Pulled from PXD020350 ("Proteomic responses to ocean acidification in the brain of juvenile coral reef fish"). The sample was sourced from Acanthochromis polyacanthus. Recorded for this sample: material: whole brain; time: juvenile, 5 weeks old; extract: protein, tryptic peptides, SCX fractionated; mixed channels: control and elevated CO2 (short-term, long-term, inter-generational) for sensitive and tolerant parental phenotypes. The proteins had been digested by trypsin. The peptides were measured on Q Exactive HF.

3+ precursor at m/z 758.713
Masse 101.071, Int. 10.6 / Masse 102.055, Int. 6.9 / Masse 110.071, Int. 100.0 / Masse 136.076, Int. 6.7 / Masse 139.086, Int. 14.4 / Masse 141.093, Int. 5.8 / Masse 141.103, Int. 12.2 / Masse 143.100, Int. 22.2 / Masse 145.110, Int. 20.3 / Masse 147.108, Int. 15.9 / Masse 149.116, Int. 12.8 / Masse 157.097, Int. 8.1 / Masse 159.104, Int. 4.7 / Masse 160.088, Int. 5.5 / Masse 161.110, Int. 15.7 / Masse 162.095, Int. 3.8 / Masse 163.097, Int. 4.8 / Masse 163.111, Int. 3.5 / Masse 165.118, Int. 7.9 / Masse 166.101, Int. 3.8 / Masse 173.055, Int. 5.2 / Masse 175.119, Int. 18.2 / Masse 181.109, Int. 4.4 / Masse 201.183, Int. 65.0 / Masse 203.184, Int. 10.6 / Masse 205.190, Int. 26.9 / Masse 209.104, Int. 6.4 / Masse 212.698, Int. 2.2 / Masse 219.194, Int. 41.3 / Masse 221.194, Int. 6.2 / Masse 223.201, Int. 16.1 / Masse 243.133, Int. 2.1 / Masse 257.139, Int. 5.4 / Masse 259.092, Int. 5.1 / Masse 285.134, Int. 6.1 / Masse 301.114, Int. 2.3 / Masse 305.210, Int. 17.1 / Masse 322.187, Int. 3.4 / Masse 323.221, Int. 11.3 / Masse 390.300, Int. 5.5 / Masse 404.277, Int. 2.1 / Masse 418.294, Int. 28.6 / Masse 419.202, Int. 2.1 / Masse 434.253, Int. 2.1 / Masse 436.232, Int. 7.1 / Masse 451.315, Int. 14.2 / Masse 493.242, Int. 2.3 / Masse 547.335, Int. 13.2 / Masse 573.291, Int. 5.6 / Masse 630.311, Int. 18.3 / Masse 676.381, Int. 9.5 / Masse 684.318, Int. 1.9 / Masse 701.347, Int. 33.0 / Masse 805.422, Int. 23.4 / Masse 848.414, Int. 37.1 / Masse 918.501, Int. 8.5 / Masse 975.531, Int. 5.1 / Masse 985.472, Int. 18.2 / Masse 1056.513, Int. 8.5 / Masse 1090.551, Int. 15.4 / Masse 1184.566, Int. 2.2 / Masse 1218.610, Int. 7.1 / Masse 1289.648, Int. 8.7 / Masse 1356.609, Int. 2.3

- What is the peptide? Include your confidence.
  [+304.2054]-IEEELGDQAHFAGHNFR, probability 99%

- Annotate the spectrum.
  imm. Q (101.071) | imm. E (102.055) | imm. H (110.071) | int GD (173.055) | y1 (175.119) | int AH-CO (181.109) | int AH (209.104) | int EL (243.133) | int HF-CO (257.139) | int EE (259.092) | int HF (285.134) | int GDQ (301.114) | intact tag (305.210) | y2 (322.187) | a1 (390.300) | b1 (418.294) | y3-NH3 (419.202) | y3 (436.232) | y8(2+) (493.242) | b2 (547.335) | y4 (573.291) | y5 (630.311) | b3 (676.381) | y6-NH3 (684.318) | y6 (701.347) | b4 (805.422) | y7 (848.414) | b5 (918.501) | b6 (975.531) | y8 (985.472) | y9 (1056.513) | b7 (1090.551) | y10 (1184.566) | b8 (1218.610) | b9 (1289.648) | y12 (1356.609)

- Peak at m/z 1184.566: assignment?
  m/z 1184.566 is y10: the last 10 residues (QAHFAGHNFR), charge 1+.

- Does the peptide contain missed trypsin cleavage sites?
  None were missed.

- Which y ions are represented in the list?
  y1, y2, y3, y4, y5, y6, y7, y8, y9, y10 and y12.